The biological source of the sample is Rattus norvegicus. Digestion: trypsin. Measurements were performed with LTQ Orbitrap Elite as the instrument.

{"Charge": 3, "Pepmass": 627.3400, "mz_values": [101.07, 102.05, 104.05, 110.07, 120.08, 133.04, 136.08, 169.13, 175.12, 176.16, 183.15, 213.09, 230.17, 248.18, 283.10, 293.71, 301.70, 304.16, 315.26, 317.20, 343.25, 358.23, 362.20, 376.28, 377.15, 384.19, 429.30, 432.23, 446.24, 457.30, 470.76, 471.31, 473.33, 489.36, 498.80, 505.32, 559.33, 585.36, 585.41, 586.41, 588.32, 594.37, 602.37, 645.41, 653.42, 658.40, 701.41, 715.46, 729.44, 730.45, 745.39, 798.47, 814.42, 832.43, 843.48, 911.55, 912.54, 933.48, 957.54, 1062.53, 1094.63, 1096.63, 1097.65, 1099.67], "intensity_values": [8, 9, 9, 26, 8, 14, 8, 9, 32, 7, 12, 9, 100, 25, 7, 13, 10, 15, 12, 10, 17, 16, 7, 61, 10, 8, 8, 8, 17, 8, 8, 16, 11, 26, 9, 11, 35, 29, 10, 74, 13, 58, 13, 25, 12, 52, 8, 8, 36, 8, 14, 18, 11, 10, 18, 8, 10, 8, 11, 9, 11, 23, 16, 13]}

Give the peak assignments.
376.28 → y1 +K[TMT6plex]
489.36 → y2 +I
586.41 → y3 +P
293.71 → y3^2
358.23 → b2 +[TMT6plex]-AG
471.31 → b3 +L
585.36 → b4 +N
745.39 → b5 +C[Carbamidomethyl]
102.05 → immonium E
104.05 → immonium M
133.04 → immonium C(cam)
230.17 → cleaved tag

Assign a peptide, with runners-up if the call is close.
[TMT6plex]-AGLNC[Carbamidomethyl]STETMPIK[TMT6plex] (0.99)

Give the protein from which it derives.
Eukaryotic translation initiation factor 2 subunit 1 (Eif2s1, P68101), residues 214 to 226.